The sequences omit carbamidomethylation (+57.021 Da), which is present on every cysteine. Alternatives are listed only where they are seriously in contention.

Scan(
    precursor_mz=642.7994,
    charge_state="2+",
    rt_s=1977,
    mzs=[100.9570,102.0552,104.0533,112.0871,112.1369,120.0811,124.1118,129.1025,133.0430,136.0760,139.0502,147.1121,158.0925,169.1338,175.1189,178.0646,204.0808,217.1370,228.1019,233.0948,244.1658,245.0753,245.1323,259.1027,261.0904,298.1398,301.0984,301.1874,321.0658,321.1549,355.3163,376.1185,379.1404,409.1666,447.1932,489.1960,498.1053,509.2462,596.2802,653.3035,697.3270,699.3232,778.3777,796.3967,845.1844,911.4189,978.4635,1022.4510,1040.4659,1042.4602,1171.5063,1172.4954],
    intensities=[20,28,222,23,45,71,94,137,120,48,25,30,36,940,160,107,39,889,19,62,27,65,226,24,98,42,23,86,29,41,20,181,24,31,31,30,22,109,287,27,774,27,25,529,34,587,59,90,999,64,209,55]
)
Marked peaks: y1 = 175.1189, y4 = 509.2462, y5 = 596.2802, y6 = 697.3270, y7 = 796.3967, y8 = 911.4189, y9 = 1040.4659, y10 = 1171.5063, b2 = 245.1323, y1-NH3 = 158.0925, y2-NH3 = 321.1549, y7-H2O = 778.3777, y9-H2O = 1022.4510, a2 = 217.1370, int ME-CO = 233.0948, int ED = 245.0753, int SGN = 259.1027, int ME = 261.0904, int MED = 376.1185, imm. E = 102.0552, imm. M = 104.0533, imm. R-NH3 = 112.0871, imm. Y = 136.0760
Best match: IMEDVTSGNYR, confident
Calculated mass: 1283.5816 Da; Error: +2.1 ppm; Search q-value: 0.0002; Observed mass: 1283.584 Da; Stretches of unproven order: G8-Y10

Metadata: Conditions of this sample: organism: Treponema pedis; material: cell pellet. Proteins were subjected to digestion with trypsin. Spectrometer: Q Exactive.